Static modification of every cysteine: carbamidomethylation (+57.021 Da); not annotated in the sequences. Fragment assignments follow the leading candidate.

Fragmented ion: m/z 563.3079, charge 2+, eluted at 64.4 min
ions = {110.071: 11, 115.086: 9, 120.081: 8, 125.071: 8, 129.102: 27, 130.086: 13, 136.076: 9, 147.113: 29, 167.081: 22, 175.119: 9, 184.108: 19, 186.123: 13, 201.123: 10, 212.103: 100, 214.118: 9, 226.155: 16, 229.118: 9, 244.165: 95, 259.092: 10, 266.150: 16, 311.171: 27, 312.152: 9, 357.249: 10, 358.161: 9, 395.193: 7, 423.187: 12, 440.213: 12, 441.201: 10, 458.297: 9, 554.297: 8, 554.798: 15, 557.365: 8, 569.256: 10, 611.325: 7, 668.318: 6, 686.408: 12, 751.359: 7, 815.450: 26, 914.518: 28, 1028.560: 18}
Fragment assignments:
- y1+ +K, 147.113
- y2+ +P, 244.165
- y3+ +L, 357.249
- y4+ +T, 458.297
- y5+ +V, 557.365
- y6+ +E, 686.408
- y7+ +E, 815.450
- y8+ +V, 914.518
- y9+ +N, 1028.560
- b2+ +PN, 212.103
- b3+ +V, 311.171
- b4+ +E, 440.213
- b5+ +E, 569.256
- b6+ +V, 668.318
- y1-H2O+, 129.102
- y1-NH3+, 130.086
- y2-H2O+, 226.155
- b4-NH3+, 423.187
- b7-H2O+, 751.359
- a2+, 184.108
- p-NH3++, 554.798
- internal NV-CO, 186.123
- internal VT, 201.123
- internal NV, 214.118
- internal VE, 229.118
- internal EE, 259.092
- internal VEE, 358.161
Assignment: PNVEEVTLPK
Chance of being right: 99%
Modifications: none; Calculated monoisotopic mass: 1124.6077 Da; Precursor mass error: -5.8 ppm; Explained intensity: 81%; Measured neutral mass: 1124.601 Da

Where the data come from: Species sampled: Homo sapiens. Digestion protease: trypsin. Acquired on Q Exactive with HCD.